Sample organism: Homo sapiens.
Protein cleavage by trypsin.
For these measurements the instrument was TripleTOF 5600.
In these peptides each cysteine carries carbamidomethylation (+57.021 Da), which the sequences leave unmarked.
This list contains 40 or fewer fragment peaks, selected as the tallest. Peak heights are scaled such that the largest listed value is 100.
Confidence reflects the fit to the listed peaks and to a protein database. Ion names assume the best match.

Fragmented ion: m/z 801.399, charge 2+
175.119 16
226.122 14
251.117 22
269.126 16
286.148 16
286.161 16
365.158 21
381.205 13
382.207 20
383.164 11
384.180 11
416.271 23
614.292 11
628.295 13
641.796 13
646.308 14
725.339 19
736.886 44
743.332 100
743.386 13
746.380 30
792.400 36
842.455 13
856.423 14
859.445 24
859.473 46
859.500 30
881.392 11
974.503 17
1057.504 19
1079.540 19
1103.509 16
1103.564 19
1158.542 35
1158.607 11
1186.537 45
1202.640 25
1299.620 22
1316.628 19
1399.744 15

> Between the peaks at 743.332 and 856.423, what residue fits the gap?
Peak-to-peak difference 113.091; matches leucine or isoleucine (L/I), residue mass 113.084.

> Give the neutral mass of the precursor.
It comes to 1600.783 Da, via (m/z − 1.00728) × 2.

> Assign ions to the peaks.
175.119 = y1 | 269.126 = b2-NH3 | 286.148 = b2 | 383.164 = b3-NH3 | 628.295 = b5 | 641.796 = b12-NH3++ | 736.886 = y13++ | 743.332 = b6 | 746.380 = y7 | 792.400 = prec-H2O++ | 856.423 = b7 | 859.473 = y8 | 974.503 = y9 | 1057.504 = b10 | 1158.542 = a11 | 1186.537 = b11 | 1299.620 = b12 | 1316.628 = y12

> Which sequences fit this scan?
ERNVEDLSGGELQR (prob. 99%)

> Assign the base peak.
m/z 743.332: b6, the first 6 residues (ERNVED), charge 1+.

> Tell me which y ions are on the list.
y1, y7, y8, y9, y12 and y13.